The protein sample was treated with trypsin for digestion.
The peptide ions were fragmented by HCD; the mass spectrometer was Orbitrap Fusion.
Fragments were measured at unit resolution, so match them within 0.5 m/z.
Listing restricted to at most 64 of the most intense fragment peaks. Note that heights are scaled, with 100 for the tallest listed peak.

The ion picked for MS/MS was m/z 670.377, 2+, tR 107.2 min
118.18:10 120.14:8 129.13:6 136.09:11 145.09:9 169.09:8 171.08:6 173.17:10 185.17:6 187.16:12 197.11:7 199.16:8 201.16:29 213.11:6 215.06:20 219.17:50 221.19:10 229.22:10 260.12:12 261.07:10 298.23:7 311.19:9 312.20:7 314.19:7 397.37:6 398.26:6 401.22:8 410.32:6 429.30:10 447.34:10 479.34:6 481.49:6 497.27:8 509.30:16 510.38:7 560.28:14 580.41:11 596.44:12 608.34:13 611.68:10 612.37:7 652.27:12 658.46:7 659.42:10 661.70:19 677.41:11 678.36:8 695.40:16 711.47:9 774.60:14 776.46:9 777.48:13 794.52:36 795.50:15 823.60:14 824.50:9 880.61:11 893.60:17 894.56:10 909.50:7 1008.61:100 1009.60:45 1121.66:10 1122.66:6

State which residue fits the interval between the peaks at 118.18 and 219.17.
Observed 100.99, residue mass 101.05, matched to threonine (T).

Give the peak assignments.
y1 118.18
a2 169.09
b2 197.11
y2-H2O 201.16
y2 219.17
b3 298.23
y3-H2O 314.19
y4-H2O 429.30
y4 447.34
b5 509.30
b5+i 510.38
a6 580.41
b6 608.34
prec-H2O²⁺ 661.70
b7-H2O 677.41
b7 695.40
b8-H2O 776.46
b8-NH3 777.48
b8 794.52
b8+i 795.50
b9 893.60
b9+i 894.56
b10 1008.61
b10+i 1009.60
b11 1121.66
b11+i 1122.66

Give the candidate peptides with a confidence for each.
VPTPNVSVVDLTV (99%)

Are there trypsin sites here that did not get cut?
No, none.